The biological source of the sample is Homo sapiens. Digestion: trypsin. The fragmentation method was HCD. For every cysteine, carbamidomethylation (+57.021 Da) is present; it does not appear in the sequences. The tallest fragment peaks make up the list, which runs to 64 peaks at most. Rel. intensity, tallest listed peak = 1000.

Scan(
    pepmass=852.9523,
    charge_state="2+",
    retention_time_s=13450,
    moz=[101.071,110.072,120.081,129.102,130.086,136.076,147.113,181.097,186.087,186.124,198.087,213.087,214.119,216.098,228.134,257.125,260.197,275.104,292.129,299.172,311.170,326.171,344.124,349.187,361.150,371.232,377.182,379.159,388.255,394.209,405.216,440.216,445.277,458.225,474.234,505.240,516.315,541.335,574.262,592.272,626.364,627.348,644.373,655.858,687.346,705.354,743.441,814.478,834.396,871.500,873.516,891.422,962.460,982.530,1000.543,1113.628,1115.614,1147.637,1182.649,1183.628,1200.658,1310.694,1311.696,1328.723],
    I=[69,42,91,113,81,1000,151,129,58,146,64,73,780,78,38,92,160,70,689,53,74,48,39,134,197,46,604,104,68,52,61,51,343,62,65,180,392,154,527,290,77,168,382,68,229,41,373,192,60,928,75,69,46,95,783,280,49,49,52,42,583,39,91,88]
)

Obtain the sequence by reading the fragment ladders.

Taking the precursor at m/z 852.9523 with its charge of 2+, we get a neutral mass of 1703.890 Da.

From the C-terminus, the y series, with water plus one proton (19.018) as its origin:
y1 147.113: +128.095 = K
y2 260.197: +113.084 = L/I
y3 388.255: +128.058 = Q
y4 445.277: +57.022 = G
y5 516.315: +71.038 = A
y6 644.373: +128.058 = Q
y7 743.441: +99.068 = V
y8 814.478: +71.037 = A
y9 871.500: +57.022 = G
y10 1000.543: +129.043 = E
y11 1113.628: +113.085 = L/I
y12 1200.658: +87.030 = S
y13 1328.723: +128.065 = Q
Step from the last y ion to MH+: 376.17 = a gap, not read here

Start at 1.007 (a proton) and follow the b series from the N-terminus:
b2 214.119: +213.112 = a gap consistent with G + R, or N + V
b3 377.182: +163.063 = Y
b4 505.240: +128.058 = Q
b5 592.272: +87.032 = S
b6 705.354: +113.082 = L/I
b7 834.396: +129.042 = E
b8 891.422: +57.026 = G
b9 962.460: +71.038 = A

The steps fix <gap 213.112>YQSLEGAVQAGQLK, where a mass stands for residues that they leave open. L is written for L/I.

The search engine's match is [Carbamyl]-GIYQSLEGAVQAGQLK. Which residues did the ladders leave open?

[Carbamyl]-GI accounts for the 213.112 gap (calc. 213.111).
Calculated mass 1703.884 Da; observed 1703.890 Da.

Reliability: near certain, 99%
Annotated peaks:
101.071  imm. Q
129.102  y1-H2O
130.086  y1-NH3
136.076  imm. Y
147.113  y1
186.087  int GQ
186.124  a2
198.087  int QS-H2O
214.119  b2
216.098  int QS
228.134  int VQ
257.125  int QAG
260.197  y2
292.129  int YQ
299.172  int AVQ
349.187  a3
361.150  int YQS-H2O
371.232  y3-NH3
377.182  b3
379.159  int YQS
388.255  y3
405.216  int IYQ
445.277  y4
458.225  int QSLE
505.240  b4
516.315  y5
574.262  b5-H2O
592.272  b5
627.348  y6-NH3
644.373  y6
655.858  y13-H2O++
687.346  b6-H2O
705.354  b6
743.441  y7
814.478  y8
834.396  b7
871.500  y9
891.422  b8
962.460  b9
982.530  y10-H2O
1000.543  y10
1113.628  y11
1182.649  y12-H2O
1183.628  y12-NH3
1200.658  y12
1311.696  y13-NH3
1328.723  y13